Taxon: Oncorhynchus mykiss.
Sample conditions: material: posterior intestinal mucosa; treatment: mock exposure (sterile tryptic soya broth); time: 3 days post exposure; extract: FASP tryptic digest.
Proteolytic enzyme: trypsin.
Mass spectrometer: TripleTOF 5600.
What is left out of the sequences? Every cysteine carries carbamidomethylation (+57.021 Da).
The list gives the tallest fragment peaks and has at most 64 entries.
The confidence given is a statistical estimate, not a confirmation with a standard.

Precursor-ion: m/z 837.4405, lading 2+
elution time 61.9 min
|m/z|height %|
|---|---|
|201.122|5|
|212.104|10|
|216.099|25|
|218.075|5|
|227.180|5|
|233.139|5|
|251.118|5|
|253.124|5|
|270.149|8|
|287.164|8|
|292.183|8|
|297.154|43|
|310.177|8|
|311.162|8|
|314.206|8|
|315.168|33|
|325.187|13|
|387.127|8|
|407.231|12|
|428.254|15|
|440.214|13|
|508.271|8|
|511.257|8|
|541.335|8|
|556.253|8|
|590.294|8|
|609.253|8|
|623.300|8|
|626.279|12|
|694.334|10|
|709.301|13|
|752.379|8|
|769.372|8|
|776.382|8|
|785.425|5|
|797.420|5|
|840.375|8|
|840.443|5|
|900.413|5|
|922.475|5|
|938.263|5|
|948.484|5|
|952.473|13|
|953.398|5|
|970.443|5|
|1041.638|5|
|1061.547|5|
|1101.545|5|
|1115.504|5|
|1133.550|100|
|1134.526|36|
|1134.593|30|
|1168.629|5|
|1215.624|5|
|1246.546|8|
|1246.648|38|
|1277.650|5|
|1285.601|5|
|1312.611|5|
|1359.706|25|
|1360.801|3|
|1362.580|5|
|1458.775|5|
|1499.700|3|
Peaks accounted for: 310.177 is y(2), 407.231 is y(3), 508.271 is y(4), 623.300 is y(5), 694.334 is y(6), 1133.550 is y(10), 1246.648 is y(11), 1359.706 is y(12), 1458.775 is y(13), 216.099 is b(2), 315.168 is b(3), 428.254 is b(4), 541.335 is b(5), 297.154 is b(3)-H2O, 201.122 is int(TV), 212.104 is int(PN), 314.206 is int(TVI), 325.187 is int(LPN), 440.214 is int(PNLD), 626.279 is int(PNLDAD)
Ranking:
1. NTVILPNLDADTPYK - 0.99
Mods: none
Calculated monoisotopic mass: 1672.8672 Da
Error: -0.5 ppm
Backbone bonds with an ion: 9 of 14
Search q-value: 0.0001
Protein's organism: Oncorhynchus mykiss
Observed mass: 1672.866 Da
Residues the ladder does not order: N1-T2, P6-D9, Y14-K15